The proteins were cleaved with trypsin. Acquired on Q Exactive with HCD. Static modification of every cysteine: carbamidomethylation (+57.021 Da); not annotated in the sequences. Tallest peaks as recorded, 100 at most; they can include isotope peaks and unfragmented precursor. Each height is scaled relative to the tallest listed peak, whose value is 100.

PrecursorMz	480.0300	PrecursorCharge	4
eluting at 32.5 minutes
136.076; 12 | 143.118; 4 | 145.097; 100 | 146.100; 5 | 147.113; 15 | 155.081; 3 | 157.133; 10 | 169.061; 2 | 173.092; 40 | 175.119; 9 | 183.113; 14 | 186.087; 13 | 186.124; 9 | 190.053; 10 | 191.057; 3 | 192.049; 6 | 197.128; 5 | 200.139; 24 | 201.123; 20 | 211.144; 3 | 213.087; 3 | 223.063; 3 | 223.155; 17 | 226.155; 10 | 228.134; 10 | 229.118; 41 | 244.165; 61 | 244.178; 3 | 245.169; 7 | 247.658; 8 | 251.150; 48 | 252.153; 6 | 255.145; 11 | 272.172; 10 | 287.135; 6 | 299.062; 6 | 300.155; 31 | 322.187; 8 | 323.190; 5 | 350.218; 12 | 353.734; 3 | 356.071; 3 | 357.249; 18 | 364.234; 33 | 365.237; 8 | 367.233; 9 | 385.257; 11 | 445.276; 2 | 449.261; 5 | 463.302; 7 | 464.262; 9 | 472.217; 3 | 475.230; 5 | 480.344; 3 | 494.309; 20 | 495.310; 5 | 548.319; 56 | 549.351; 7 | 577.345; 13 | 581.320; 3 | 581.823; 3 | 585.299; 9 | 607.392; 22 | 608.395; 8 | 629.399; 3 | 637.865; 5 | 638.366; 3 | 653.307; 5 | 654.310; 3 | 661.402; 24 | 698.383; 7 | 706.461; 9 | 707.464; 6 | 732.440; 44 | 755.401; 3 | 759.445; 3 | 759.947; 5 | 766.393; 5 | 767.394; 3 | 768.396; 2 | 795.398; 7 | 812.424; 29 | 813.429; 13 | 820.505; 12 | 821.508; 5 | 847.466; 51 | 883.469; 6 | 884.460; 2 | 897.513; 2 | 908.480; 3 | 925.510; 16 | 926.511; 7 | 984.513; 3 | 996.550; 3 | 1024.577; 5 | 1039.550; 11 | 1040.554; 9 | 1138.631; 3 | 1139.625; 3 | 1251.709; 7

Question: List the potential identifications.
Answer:
* TANLLREEGLNVIHLPK - secure

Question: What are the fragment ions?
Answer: 147.113: y1 | 244.165: y2 | 357.249: y3 | 494.309: y4 | 247.658: y4++ | 607.392: y5 | 706.461: y6 | 353.734: y6++ | 820.505: y7 | 759.445: y13++ | 173.092: b2 | 287.135: b3 | 984.513: b9 | 226.155: y2-H2O | 155.081: b2-H2O | 145.097: a2 | 300.155: int EGL | 350.218: int VIH | 364.234: int IHL | 463.302: int VIHL | 464.262: int NVIH | 472.217: int REEG | 146.100: a2 iso1 | 245.169: y2 iso1 | 365.237: int IHL iso1 | 495.310: y4 iso1 | 608.395: y5 iso1 | 707.464: y6 iso1 | 821.508: y7 iso1